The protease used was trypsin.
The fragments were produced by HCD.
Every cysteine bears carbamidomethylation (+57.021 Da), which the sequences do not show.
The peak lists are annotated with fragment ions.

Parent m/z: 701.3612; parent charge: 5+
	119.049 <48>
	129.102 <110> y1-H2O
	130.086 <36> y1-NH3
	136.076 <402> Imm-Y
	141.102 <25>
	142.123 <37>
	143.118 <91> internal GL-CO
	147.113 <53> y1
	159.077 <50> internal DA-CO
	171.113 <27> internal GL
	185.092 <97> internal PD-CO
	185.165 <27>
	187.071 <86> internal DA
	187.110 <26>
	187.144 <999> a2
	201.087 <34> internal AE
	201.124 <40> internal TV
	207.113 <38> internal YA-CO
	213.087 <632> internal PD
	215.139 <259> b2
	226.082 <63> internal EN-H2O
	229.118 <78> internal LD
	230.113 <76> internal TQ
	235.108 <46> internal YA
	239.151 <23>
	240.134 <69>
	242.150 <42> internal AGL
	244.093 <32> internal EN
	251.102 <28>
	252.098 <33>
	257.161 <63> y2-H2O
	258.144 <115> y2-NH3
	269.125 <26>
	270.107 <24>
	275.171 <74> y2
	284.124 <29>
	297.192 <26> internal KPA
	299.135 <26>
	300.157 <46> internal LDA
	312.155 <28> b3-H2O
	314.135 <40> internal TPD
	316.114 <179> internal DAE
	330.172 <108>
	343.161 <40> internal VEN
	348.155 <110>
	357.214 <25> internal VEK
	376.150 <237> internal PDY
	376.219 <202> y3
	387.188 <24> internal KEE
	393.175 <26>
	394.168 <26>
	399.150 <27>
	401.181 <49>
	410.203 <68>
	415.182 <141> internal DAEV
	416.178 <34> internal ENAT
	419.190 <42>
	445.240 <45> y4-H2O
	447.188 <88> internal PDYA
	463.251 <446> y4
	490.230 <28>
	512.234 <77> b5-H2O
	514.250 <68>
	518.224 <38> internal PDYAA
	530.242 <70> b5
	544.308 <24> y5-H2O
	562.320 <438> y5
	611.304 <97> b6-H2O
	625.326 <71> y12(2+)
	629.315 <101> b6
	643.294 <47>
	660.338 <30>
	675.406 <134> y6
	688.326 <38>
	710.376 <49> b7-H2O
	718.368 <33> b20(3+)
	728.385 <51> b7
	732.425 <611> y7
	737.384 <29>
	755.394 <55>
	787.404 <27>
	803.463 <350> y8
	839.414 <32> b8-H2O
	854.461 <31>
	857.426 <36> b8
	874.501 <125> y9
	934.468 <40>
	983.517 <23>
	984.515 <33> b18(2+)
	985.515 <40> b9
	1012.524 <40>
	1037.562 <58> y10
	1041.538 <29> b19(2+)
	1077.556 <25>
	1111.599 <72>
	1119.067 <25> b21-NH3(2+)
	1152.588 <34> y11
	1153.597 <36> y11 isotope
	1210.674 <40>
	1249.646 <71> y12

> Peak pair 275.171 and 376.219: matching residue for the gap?
Subtraction gives 101.048, which matches the residue mass of threonine (T) (101.048).

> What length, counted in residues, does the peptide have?
33 residues in total.

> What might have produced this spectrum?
{"TLDAEVVEKPAKEETVVENATPDYAAGLVSTQK": "confident, 99%"}

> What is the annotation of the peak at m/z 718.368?
The annotation at m/z 718.368 is b20(3+), which stands for the first 20 residues (TLDAEVVEKPAKEETVVENA), charge 3+.